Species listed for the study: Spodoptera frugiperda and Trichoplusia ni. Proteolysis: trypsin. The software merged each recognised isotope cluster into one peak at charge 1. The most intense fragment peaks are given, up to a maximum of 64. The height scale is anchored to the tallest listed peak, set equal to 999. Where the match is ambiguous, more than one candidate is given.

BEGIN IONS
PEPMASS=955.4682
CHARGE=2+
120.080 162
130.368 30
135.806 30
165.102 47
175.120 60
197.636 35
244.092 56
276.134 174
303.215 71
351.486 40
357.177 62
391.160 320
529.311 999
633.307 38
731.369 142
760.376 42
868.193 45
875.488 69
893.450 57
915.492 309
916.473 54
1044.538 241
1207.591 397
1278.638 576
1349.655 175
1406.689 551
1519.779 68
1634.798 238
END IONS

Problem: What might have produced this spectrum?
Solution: FQDLGAAYEALSDPEKR [99%]

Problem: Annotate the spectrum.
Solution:
m/z 175.120: y1 +R
m/z 303.215: y2 +K
m/z 529.311: y4 +PE
m/z 731.369: y6 +SD
m/z 915.492: y8 +AL
m/z 1044.538: y9 +E
m/z 1207.591: y10 +Y
m/z 1278.638: y11 +A
m/z 1349.655: y12 +A
m/z 1406.689: y13 +G
m/z 1519.779: y14 +L
m/z 1634.798: y15 +D
m/z 276.134: b2 +FQ
m/z 391.160: b3 +D
m/z 244.092: int(QD)
m/z 357.177: int(QDL)
m/z 120.080: F immonium